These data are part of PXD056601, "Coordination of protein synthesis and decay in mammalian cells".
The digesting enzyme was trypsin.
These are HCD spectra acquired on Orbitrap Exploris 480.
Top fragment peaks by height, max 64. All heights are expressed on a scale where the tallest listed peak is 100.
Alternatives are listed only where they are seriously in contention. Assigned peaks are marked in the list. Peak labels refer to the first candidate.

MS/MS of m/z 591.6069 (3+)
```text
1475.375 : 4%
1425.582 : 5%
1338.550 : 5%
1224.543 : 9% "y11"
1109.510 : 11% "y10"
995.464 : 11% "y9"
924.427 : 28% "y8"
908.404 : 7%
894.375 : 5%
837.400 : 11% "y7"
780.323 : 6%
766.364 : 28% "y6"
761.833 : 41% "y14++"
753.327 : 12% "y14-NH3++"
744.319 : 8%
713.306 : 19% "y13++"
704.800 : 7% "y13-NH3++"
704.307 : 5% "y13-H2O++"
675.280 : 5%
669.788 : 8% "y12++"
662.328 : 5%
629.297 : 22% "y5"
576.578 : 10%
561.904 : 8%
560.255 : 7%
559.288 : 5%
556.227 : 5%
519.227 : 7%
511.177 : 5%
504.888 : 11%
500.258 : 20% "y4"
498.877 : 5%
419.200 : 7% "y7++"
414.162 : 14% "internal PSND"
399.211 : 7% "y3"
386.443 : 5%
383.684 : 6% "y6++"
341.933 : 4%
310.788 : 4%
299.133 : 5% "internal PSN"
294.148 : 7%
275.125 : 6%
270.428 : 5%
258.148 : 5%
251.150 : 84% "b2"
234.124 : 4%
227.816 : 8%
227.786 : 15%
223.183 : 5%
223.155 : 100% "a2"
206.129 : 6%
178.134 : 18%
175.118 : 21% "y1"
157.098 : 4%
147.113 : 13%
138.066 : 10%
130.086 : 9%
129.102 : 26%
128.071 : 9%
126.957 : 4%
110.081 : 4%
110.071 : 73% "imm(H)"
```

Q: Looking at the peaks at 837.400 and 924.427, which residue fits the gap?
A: The spacing of 87.027 matches serine (S), whose residue mass is 87.032.

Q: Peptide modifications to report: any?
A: Negative.

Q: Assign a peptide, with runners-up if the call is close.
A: HLPSNDNASAHETSHR
Match confidence: near certain

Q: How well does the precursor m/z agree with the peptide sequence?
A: Against the calculated m/z of 591.6068, the error is +0.1 ppm.

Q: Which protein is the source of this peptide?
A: Zinc finger matrin-type protein 1 (Zmat1, Q3V0C1), residues 596 to 611.

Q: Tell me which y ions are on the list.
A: y1, y3, y4, y5, y6, y7, y8, y9, y10, y11, y12, y13 and y14.